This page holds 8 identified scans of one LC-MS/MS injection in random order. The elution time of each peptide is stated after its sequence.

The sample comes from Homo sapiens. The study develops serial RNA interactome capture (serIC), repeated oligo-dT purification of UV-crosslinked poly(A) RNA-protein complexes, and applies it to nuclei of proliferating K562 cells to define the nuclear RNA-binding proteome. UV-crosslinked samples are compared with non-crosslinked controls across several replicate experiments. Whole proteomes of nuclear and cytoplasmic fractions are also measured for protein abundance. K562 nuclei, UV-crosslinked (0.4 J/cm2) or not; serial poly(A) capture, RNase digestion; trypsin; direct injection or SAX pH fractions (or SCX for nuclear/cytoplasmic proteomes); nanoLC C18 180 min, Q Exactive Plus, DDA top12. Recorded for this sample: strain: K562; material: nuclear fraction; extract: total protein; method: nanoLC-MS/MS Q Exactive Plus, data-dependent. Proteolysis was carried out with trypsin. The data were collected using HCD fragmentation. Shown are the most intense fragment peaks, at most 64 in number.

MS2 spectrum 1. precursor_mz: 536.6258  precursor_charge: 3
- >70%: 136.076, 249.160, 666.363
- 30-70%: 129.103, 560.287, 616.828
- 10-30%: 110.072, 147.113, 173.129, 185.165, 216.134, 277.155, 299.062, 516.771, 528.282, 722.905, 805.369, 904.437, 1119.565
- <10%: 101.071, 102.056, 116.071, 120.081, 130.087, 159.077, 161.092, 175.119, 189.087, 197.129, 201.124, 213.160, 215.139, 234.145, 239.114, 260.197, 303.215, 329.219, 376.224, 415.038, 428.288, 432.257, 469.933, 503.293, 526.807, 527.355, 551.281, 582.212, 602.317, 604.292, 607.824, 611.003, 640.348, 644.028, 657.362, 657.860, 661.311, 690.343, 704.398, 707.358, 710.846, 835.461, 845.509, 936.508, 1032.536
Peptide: YIVISKVDEEERK
Probability: 99%
Could also be: none
Peaks accounted for:
  147.113 y1
  303.215 y2
  432.257 y3
  690.343 y5
  805.369 y6
  904.437 y7
  1032.536 y8
  516.771 y8^2+
  1119.565 y9
  560.287 y9^2+
  616.828 y10^2+
  666.363 y11^2+
  722.905 y12^2+
  277.155 b2
  376.224 b3
  129.103 y1-H2O
  130.087 y1-NH3
  551.281 y9-H2O^2+
  607.824 y10-H2O^2+
  657.362 y11-H2O^2+
  249.160 a2
  173.129 int IS-CO
  185.165 int IV-CO
  201.124 int IS
  213.160 int IV
  216.134 int SK
  329.219 int ISK
  428.288 int VISK
  102.056 immonium E
  136.076 immonium Y
  657.860 y11-H2O^2+ isotope
Eluted at 38.1 min

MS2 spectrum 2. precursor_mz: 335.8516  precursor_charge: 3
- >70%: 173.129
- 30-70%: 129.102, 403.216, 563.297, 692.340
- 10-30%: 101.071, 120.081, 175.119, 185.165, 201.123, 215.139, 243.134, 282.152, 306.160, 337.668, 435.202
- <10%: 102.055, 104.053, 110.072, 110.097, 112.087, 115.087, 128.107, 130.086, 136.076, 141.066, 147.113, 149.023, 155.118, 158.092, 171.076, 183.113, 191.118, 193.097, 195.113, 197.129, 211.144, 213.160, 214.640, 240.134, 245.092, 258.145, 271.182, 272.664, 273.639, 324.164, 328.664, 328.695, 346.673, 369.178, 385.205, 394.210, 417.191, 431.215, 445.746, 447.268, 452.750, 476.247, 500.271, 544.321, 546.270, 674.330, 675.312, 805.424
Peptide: TVLEKEMR
Probability: 99%
Could also be: none
Peaks accounted for:
  175.119 y1
  306.160 y2
  435.202 y3
  563.297 y4
  282.152 y4^2+
  692.340 y5
  346.673 y5^2+
  805.424 y6
  403.216 y6^2+
  452.750 y7^2+
  201.123 b2
  158.092 y1-NH3
  417.191 y3-H2O
  546.270 y4-NH3
  273.639 y4-NH3^2+
  674.330 y5-H2O
  675.312 y5-NH3
  337.668 y5-H2O^2+
  394.210 y6-H2O^2+
  183.113 b2-H2O
  173.129 a2
  185.165 int VL-CO
  213.160 int VL
  215.139 int LE-CO
  240.134 int EK-H2O
  243.134 int LE
  258.145 int EK
  500.271 int LEKE
  102.055 immonium E
  104.053 immonium M
  112.087 immonium R-NH3
Eluted at 24.1 min

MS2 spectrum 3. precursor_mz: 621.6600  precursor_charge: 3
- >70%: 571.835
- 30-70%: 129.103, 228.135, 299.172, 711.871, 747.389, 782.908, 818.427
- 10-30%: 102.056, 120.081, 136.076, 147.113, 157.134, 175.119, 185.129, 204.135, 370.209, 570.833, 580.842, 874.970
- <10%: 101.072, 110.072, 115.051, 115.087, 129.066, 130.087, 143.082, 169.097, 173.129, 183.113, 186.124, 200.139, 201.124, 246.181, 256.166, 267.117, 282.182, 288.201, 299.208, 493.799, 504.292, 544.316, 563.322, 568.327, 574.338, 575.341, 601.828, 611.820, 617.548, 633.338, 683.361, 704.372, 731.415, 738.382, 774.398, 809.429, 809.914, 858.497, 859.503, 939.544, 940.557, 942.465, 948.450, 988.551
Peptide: (+43.01)-ALAAAGYDVEKNNSRIK
Probability: 99%
Could also be: none
Peaks accounted for:
  147.113 y1
  731.415 y6
  859.503 y7
  988.551 y8
  544.316 y9^2+
  601.828 y10^2+
  683.361 y11^2+
  711.871 y12^2+
  747.389 y13^2+
  782.908 y14^2+
  818.427 y15^2+
  874.970 y16^2+
  115.051 b1
  228.135 b2
  299.172 b3
  370.209 b4
  129.103 y1-H2O
  130.087 y1-NH3
  738.382 y13-H2O^2+
  774.398 y14-NH3^2+
  809.429 y15-H2O^2+
  809.914 y15-NH3^2+
  200.139 a2
  101.072 int AG-CO
  115.087 int AA-CO
  129.066 int AG
  143.082 int AA
  157.134 int LA-CO
  185.129 int LA
  256.166 int LAA
  102.056 immonium E
  136.076 immonium Y
Eluted at 71.3 min

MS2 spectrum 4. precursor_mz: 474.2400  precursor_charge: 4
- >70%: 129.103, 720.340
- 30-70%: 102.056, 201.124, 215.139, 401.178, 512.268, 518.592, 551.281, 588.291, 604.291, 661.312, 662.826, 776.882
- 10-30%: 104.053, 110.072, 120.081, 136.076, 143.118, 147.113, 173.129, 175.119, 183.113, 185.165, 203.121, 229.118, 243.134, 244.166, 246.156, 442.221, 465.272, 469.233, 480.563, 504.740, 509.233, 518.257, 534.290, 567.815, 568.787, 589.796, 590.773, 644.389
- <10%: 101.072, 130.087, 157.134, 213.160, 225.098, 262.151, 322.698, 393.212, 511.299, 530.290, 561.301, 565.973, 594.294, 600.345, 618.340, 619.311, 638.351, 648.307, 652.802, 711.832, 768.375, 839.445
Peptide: LEVLDSTKSSRESSEAR
Probability: 90%
Could also be: none
Peaks accounted for:
  175.119 y1
  246.156 y2
  504.740 y9^2+
  568.787 y10^2+
  619.311 y11^2+
  662.826 y12^2+
  442.221 y12^3+
  720.340 y13^2+
  480.563 y13^3+
  776.882 y14^2+
  518.257 y14^3+
  551.281 y15^3+
  594.294 y16^3+
  243.134 b2
  711.832 y13-NH3^2+
  768.375 y14-NH3^2+
  215.139 a2
  102.056 immonium E
  518.592 y14^3+ isotope
Eluted at 26.5 min

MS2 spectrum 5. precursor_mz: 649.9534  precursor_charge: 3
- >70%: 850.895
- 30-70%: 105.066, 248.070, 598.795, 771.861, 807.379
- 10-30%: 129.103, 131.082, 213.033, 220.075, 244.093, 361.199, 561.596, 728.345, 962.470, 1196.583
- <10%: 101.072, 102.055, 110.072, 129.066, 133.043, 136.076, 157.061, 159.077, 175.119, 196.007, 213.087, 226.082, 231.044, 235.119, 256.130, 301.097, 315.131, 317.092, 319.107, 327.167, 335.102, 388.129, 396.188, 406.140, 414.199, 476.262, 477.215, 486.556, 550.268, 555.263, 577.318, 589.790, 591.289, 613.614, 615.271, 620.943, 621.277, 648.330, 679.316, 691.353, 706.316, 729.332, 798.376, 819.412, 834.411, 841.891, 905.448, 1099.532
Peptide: SC(+57.02)SASC(+57.02)VPHGAKDTEWR
Probability: 99%
Could also be: none
Peaks accounted for:
  175.119 y1
  361.199 y2
  591.289 y4
  706.316 y5
  834.411 y6
  905.448 y7
  962.470 y8
  1099.532 y9
  550.268 y9^2+
  1196.583 y10
  598.795 y10^2+
  648.330 y11^2+
  728.345 y12^2+
  771.861 y13^2+
  807.379 y14^2+
  850.895 y15^2+
  620.943 y16^3+
  248.070 b2
  335.102 b3
  406.140 b4
  589.790 y10-H2O^2+
  798.376 y14-H2O^2+
  841.891 y15-H2O^2+
  317.092 b3-H2O
  388.129 b4-H2O
  220.075 a2
  101.072 int GA-CO
  129.066 int GA
  131.082 int SA-CO
  159.077 int SA
  235.119 int PH
  301.097 int C(+57.02)SA-H2O
  319.107 int C(+57.02)SA
  102.055 immonium E
  110.072 immonium H
  133.043 immonium C(cam)
  621.277 y16^3+ isotope
Eluted at 24.2 min

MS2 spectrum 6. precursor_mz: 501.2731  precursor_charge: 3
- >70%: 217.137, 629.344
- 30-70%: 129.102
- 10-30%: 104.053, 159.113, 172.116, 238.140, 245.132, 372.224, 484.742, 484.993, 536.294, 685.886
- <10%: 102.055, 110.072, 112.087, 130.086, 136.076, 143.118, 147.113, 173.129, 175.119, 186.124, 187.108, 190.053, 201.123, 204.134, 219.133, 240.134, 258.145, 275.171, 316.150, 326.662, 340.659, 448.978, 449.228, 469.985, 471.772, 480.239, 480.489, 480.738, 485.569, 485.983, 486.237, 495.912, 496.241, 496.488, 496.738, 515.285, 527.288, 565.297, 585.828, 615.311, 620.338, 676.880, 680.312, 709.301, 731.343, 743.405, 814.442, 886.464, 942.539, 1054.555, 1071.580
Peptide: MISVEKAKNEPAGK
Probability: 99%
Could also be: none
Peaks accounted for:
  147.113 y1
  204.134 y2
  275.171 y3
  372.224 y4
  615.311 y6
  743.405 y7
  814.442 y8
  942.539 y9
  471.772 y9^2+
  1071.580 y10
  536.294 y10^2+
  585.828 y11^2+
  629.344 y12^2+
  685.886 y13^2+
  245.132 b2
  129.102 y1-H2O
  130.086 y1-NH3
  186.124 y2-H2O
  187.108 y2-NH3
  258.145 y3-NH3
  1054.555 y10-NH3
  527.288 y10-H2O^2+
  620.338 y12-H2O^2+
  676.880 y13-H2O^2+
  217.137 a2
  173.129 int IS-CO
  201.123 int IS
  316.150 int SVE
  102.055 immonium E
  104.053 immonium M
Eluted at 20.4 min

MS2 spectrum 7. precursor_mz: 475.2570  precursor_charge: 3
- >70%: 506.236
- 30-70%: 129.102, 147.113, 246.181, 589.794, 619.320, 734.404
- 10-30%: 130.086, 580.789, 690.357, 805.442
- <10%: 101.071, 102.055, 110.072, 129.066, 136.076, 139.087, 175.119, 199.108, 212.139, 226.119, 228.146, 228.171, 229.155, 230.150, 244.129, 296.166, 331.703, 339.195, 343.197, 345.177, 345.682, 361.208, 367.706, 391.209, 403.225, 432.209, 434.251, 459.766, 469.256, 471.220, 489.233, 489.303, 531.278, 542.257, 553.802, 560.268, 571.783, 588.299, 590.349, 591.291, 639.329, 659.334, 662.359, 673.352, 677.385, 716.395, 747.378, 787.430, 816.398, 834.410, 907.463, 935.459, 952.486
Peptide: RAYDIAGSTKDVK
Probability: 99%
Could also be: none
Peaks accounted for:
  147.113 y1
  246.181 y2
  361.208 y3
  489.303 y4
  590.349 y5
  677.385 y6
  339.195 y6^2+
  734.404 y7
  367.706 y7^2+
  805.442 y8
  403.225 y8^2+
  459.766 y9^2+
  228.146 b2
  391.209 b3
  506.236 b4
  619.320 b5
  690.357 b6
  345.682 b6^2+
  747.378 b7
  834.410 b8
  935.459 b9
  589.794 b11^2+
  639.329 b12^2+
  129.102 y1-H2O
  130.086 y1-NH3
  228.171 y2-H2O
  229.155 y2-NH3
  343.197 y3-H2O
  716.395 y7-H2O
  787.430 y8-H2O
  816.398 b8-H2O
  580.789 b11-H2O^2+
  662.359 a6
  907.463 a9
  469.256 precursor-H2O^3+
  101.071 int AG-CO
  129.066 int AG
  212.139 int TK-H2O
  230.150 int TK
  244.129 int KD
  345.177 int TKD
  432.209 int STKD
  136.076 immonium Y
Eluted at 22.6 min

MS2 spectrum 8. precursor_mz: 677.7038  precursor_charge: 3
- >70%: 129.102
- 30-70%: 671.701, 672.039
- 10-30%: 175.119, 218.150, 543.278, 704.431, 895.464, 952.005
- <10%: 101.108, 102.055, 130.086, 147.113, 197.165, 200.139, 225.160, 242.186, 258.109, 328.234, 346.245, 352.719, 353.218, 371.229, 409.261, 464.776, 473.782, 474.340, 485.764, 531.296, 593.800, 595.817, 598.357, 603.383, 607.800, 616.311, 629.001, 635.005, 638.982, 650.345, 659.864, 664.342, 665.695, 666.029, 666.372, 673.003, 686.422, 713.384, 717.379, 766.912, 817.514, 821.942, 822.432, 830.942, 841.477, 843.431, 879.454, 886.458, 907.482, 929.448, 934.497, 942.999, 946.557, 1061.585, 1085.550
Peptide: KIEQVDKEDEITEKKAK
Probability: 99%
Could also be: none
Peaks accounted for:
  147.113 y1
  218.150 y2
  346.245 y3
  474.340 y4
  603.383 y5
  704.431 y6
  352.719 y6^2+
  817.514 y7
  409.261 y7^2+
  946.557 y8
  473.782 y8^2+
  1061.585 y9
  531.296 y9^2+
  595.817 y10^2+
  659.864 y11^2+
  717.379 y12^2+
  766.912 y13^2+
  830.942 y14^2+
  895.464 y15^2+
  952.005 y16^2+
  635.005 y16^3+
  242.186 b2
  371.229 b3
  598.357 b5
  713.384 b6
  841.477 b7
  485.764 b8^2+
  1085.550 b9
  543.278 b9^2+
  607.800 b10^2+
  664.342 b11^2+
  843.431 b14^2+
  907.482 b15^2+
  942.999 b16^2+
  129.102 y1-H2O
  130.086 y1-NH3
  200.139 y2-H2O
  328.234 y3-H2O
  686.422 y6-H2O
  464.776 y8-H2O^2+
  821.942 y14-H2O^2+
  822.432 y14-NH3^2+
  886.458 y15-H2O^2+
  225.160 b2-NH3
  353.218 b3-H2O
  101.108 a1
  671.701 precursor-H2O^3+
  258.109 int EQ
  102.055 immonium E
  672.039 precursor-H2O^3+ isotope
Eluted at 19.3 min